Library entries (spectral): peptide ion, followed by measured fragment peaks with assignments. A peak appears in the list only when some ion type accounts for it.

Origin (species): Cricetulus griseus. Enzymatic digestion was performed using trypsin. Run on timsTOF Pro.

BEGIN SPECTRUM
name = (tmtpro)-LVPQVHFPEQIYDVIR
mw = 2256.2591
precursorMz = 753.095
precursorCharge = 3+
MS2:
110.072: 100 imm H
120.080: 9 imm F
136.077: 26 imm Y
175.121: 33 y1
227.100: 4 internal-PE
325.189: 3 internal-VPQ
517.364: 33 b2
742.473: 33 b4
747.413: 3 p-NH3³⁺
822.428: 3 y13²⁺
824.512: 4 b5-NH3
841.548: 34 b5
870.952: 10 y14²⁺
906.502: 5 y7
920.490: 6 y15²⁺
978.612: 27 b6
1035.542: 5 y8
1125.686: 10 b7
1132.597: 69 y9
1279.671: 7 y10
2257.264: 43 p
END SPECTRUM
Confidence in the match: near certain, 99%